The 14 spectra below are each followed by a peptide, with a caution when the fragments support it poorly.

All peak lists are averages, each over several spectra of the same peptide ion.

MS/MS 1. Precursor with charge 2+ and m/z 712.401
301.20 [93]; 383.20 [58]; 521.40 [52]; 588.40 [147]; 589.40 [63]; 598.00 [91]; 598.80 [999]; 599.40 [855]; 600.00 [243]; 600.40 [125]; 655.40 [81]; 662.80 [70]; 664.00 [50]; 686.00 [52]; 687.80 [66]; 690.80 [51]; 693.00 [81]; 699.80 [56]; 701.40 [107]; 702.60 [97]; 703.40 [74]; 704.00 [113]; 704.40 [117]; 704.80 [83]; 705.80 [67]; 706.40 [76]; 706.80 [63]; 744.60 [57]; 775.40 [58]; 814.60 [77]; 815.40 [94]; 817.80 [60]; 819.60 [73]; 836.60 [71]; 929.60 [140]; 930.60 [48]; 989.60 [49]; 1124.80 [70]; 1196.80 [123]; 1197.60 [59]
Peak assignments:
301.20	y3
588.40	y5
589.40	y5 M+1
598.80	y11^2
701.40	y6
706.40	b7-17
814.60	y7
819.60	b8-17
836.60	b8
929.60	y8
930.60	y8 M+1
1196.80	y11
Possible identities:
* LNPGIDILWTGPK 99%
Bond coverage: 6 of 12

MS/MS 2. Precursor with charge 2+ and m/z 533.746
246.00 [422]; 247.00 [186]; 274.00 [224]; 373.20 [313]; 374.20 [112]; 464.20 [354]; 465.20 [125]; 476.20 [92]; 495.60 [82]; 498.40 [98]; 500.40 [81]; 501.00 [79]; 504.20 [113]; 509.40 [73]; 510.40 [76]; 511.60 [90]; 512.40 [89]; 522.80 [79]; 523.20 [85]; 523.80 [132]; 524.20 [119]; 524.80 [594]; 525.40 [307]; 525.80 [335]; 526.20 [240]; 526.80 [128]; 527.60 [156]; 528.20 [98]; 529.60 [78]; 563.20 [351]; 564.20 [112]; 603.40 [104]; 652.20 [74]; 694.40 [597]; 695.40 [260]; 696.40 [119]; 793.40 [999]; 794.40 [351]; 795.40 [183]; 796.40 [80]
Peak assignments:
246.00	a2
274.00	b2
373.20	b3
374.20	b3 M+1
464.20	y3
465.20	y3 M+1
504.20	b4
524.80	prec-18^2
563.20	y4
564.20	y4 M+1
603.40	b5
694.40	y5
695.40	y5 M+1
793.40	y6
794.40	y6 M+1
Possible identities:
* C[+57.0215]IVMVC[+57.0215]ER 99%
Bond coverage: 4 of 7

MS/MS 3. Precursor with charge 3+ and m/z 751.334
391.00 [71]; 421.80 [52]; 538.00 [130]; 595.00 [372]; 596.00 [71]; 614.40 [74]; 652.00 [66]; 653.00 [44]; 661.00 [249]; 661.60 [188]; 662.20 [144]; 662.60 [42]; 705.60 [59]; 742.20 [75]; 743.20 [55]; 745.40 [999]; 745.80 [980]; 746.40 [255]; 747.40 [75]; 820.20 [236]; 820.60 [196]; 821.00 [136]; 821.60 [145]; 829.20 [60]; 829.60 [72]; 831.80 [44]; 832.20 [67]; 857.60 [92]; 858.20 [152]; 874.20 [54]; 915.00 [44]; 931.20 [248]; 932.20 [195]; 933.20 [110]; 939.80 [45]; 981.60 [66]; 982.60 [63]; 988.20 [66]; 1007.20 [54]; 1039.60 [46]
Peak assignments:
391.00	y3
538.00	y4
595.00	y5
596.00	y5 M+1
661.00	y11^2
742.20	y6
745.40	prec-18^3
820.20	b14-18^2
829.20	b14^2
832.20	b7
858.20	b15^2
874.20	y15-18^2
931.20	b8 or b16^2
939.80	y16^2
Possible identities:
* MEIIDDDVPSMYTFGFTDR 90%
Bond coverage: 7 of 18

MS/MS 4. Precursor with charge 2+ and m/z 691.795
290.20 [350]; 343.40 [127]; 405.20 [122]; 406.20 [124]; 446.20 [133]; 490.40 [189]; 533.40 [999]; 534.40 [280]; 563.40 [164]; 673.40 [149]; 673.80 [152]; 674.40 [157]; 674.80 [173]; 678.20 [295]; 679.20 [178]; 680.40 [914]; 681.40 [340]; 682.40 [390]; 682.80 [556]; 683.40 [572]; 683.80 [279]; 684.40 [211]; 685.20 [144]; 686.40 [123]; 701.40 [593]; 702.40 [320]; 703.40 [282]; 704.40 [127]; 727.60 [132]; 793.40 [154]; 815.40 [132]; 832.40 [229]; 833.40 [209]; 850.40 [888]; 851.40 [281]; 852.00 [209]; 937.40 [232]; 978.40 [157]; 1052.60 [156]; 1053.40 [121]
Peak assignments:
290.20	y2
405.20	y3
446.20	b4
533.40	y5 or b5
680.40	y6
681.40	y6 M+1
682.80	prec-18^2
793.40	y7
832.40	b8-18 or y8-18
850.40	y8 or b8
937.40	y9
978.40	b10
1052.60	y10
1053.40	y10 M+1
Possible identities:
* DSQDSGLFGADDR 99%
Bond coverage: 6 of 12

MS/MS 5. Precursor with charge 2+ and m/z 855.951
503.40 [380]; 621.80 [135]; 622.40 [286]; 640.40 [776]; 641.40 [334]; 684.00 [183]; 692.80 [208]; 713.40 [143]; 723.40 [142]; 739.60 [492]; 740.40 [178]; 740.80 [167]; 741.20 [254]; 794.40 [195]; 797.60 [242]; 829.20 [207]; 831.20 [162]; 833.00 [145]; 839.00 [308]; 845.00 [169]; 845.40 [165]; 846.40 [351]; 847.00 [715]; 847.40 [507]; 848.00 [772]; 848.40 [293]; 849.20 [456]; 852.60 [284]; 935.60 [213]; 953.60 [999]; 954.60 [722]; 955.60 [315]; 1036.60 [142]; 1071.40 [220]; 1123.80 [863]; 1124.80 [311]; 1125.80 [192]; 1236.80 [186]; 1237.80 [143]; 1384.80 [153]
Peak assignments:
503.40	y4
622.40	y5-18
640.40	y5
641.40	y5 M+1
739.60	y6
847.00	prec-18^2
852.60	y7
935.60	y8-18
953.60	y8
954.60	y8 M+1
1123.80	y10
1124.80	y10 M+1
1236.80	y11
1237.80	y11 M+1
Possible identities:
* AC[+57.0215]NELGITLVHTNIR 99%
Bond coverage: 7 of 14

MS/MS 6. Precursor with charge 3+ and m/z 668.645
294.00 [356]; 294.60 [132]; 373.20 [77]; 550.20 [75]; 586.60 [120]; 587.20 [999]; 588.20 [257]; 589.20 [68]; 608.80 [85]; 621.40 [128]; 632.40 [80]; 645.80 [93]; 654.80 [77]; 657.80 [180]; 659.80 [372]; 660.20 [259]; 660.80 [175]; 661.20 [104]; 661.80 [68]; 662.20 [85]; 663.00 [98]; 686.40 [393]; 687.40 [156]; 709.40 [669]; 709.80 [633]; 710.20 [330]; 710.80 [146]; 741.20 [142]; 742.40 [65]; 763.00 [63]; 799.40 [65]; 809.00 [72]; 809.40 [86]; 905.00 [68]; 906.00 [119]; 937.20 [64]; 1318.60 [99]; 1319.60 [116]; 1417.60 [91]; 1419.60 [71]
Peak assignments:
294.00	y5^2
587.20	y5
588.20	y5 M+1
632.40	y10^2
659.80	b10^2
663.00	prec-18^3
686.40	y6
687.40	y6 M+1
709.40	b11^2
741.20	b6
799.40	y7
937.20	y15^2
1318.60	b10
1417.60	b11
Possible identities:
* MYEVAFYDWLVPEGER 90%
Bond coverage: 5 of 15

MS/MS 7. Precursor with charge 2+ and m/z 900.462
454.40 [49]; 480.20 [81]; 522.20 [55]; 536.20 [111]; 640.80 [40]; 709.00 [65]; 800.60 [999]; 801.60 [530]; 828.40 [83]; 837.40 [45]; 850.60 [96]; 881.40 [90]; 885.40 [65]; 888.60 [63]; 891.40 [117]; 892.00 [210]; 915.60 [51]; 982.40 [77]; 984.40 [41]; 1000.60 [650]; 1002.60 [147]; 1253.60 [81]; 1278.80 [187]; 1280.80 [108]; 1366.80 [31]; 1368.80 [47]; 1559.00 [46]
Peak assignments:
522.20	b4
800.60	y8
801.60	y8 M+1
885.40	b7
891.40	prec-18^2
915.60	y9
982.40	b8-18
1000.60	b8
1253.60	b11
1278.80	y12
1366.80	b12
Possible identities:
* KTYEPHEDPGVLSVTK 90%
Bond coverage: 5 of 15

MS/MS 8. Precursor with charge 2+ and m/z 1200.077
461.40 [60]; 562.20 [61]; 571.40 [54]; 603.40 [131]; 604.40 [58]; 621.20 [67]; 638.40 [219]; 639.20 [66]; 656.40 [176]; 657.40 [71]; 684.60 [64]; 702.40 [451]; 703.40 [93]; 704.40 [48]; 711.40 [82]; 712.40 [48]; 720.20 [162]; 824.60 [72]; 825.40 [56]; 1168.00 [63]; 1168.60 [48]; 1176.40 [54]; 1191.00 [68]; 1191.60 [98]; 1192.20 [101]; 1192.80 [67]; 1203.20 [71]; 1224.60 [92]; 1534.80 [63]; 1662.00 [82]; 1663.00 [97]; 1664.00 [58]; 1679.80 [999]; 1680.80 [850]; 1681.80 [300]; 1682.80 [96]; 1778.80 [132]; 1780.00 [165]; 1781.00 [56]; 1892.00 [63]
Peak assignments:
461.40	y4
603.40	b6-18
604.40	b6-18 M+1
621.20	b6
702.40	b7-18
703.40	b7-18 M+1
711.40	y6
712.40	y6 M+1
720.20	b7
824.60	y7
1191.00	prec-18^2
1224.60	y11
1679.80	y15
1680.80	y15 M+1
1778.80	y16
1780.00	y16 M+1
1892.00	y17
Possible identities:
* M[+15.9949]GTAMLVPTQEGDLDLSYSNLK 80%
* MGTAM[+15.9949]LVPTQEGDLDLSYSNLK 10%
These differ only in where the modification sits.

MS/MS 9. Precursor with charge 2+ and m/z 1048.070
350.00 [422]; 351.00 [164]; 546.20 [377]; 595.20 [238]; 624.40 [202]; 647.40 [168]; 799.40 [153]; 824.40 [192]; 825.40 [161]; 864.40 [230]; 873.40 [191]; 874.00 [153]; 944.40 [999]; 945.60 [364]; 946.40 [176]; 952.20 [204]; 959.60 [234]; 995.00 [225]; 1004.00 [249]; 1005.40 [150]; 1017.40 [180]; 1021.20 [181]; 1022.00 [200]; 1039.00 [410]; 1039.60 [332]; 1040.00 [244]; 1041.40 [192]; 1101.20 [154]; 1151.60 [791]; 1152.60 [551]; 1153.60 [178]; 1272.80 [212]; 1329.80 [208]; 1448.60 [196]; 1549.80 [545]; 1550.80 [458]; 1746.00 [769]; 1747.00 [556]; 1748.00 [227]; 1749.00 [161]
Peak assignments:
350.00	y3
546.20	y5
624.40	b6
647.40	y6
824.40	b8
873.40	b17^2
944.40	y9
945.60	y9 M+1
1039.00	prec-18^2
1151.60	b11
1152.60	b11 M+1
1448.60	b14
1549.80	b15
1550.80	b15 M+1
1746.00	b17
1747.00	b17 M+1
Possible identities:
* KGPLIDTVLDVPEATPVPYA 90%
Bond coverage: 6 of 19

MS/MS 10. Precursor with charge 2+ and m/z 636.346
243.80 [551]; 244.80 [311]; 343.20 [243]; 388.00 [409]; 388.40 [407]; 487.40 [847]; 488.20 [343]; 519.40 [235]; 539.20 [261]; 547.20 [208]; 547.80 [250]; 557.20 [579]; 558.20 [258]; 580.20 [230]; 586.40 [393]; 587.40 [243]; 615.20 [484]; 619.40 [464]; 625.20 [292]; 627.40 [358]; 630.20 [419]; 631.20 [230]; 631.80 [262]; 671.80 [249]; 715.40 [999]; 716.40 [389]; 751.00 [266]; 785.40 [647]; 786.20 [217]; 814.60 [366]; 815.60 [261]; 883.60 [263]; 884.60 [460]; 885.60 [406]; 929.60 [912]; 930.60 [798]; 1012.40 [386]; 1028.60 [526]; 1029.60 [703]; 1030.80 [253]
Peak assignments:
343.20	b3
388.40	y3
487.40	y4
488.20	y4 M+1
539.20	b5-18
557.20	b5
558.20	b5 M+1
586.40	y5
627.40	prec-18^2
715.40	y6
716.40	y6 M+1
785.40	b7
814.60	y7
884.60	b8
929.60	y8
1012.40	b9
1028.60	y9
Possible identities:
* DQVDVEVVQLK 99%
Bond coverage: 8 of 10

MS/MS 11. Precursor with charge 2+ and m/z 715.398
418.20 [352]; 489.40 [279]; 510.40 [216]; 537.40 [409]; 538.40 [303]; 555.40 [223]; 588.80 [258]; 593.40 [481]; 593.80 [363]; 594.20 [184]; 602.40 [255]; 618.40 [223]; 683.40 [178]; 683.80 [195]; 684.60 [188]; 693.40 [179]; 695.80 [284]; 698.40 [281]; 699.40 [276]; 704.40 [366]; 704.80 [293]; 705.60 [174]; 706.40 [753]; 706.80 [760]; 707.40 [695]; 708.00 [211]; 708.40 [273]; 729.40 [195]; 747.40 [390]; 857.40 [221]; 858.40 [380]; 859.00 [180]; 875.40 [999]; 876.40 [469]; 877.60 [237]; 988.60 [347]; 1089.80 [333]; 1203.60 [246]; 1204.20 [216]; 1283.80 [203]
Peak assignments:
418.20	y4
489.40	y5
537.40	b5-18
555.40	b5
602.40	y11^2
618.40	y6
683.40	b6
706.80	prec-18^2
729.40	y7-18
747.40	y7
857.40	y8-18
875.40	y8
876.40	y8 M+1
988.60	y9
1089.80	y10
1203.60	y11
1283.80	b12
Possible identities:
* LLNTLQEEASIAK 99%
Bond coverage: 9 of 12

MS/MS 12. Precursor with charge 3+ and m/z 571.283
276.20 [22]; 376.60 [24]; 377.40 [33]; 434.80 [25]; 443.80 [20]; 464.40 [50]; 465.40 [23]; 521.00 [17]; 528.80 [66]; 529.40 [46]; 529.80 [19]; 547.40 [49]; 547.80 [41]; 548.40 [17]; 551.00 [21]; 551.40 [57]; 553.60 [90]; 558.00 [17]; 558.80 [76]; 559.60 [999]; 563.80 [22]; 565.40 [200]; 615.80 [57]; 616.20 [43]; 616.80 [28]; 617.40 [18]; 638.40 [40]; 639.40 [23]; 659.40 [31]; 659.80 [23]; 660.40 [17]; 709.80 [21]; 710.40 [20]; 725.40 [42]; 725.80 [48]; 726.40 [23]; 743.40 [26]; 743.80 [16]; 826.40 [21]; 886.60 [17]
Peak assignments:
377.40	y3
443.80	b9^2
464.40	y4
551.40	y5
565.40	prec-18^3
638.40	y6
743.40	y15^2
826.40	y8
886.60	b9
Possible identities:
* LLDGEATSVSTSSSTTR 90%
Bond coverage: 6 of 16

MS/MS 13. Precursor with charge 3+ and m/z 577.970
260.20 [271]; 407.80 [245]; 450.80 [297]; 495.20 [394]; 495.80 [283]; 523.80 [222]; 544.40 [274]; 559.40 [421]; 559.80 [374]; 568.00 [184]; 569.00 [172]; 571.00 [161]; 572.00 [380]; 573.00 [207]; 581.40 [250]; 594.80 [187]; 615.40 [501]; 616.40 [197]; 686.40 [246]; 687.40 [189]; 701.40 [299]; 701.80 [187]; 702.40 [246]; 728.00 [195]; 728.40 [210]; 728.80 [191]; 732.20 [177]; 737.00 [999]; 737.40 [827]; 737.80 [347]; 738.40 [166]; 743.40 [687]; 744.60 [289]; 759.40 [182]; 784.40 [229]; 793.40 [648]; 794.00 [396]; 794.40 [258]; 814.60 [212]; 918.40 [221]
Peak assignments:
260.20	y2
407.80	y9^2
450.80	b9-18^2
495.20	b10^2
523.80	b11^2
544.40	y5 or y12^2
559.40	b12^2
572.00	prec-18^3
594.80	b13^2
615.40	y6
616.40	y6 M+1
686.40	y7
701.40	b15^2
728.00	b16-18^2
732.20	b7
737.00	b16^2
743.40	y8
744.60	y8 M+1
759.40	y16^2
784.40	b17-18^2
793.40	b17^2
814.60	y9
918.40	b9
Possible identities:
* ITAPDM[+15.9949]SSVAGAANVAIK 90%
Bond coverage: 10 of 17

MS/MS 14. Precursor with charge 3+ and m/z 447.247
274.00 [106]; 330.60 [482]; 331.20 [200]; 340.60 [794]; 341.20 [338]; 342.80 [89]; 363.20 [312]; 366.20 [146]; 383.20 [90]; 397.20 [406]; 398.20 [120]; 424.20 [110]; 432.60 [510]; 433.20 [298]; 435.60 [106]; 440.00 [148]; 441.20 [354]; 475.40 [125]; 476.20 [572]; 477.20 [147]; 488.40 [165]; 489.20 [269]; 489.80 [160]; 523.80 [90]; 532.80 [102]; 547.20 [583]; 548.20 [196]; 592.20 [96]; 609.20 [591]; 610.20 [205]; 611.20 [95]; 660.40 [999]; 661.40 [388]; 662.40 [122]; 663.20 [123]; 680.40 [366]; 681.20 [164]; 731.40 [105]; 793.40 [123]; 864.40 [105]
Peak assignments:
330.60	y6^2
340.60	b6^2
363.20	y3
366.20	y7^2
397.20	b7^2
432.60	b8^2
441.20	prec-18^3
476.20	y4
477.20	y4 M+1
489.20	b9^2
532.80	b10^2
547.20	y5
548.20	y5 M+1
592.20	b5-17
609.20	b5
610.20	b5 M+1
660.40	y6
661.40	y6 M+1
680.40	b6
731.40	y7
793.40	b7
864.40	b8
Possible identities:
* FFSNLALALSEK 90%
Bond coverage: 6 of 11

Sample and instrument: Sample from Danio rerio. Peptide fragmentation: CID. Low-resolution MS/MS; allow 0.5 m/z on fragment masses.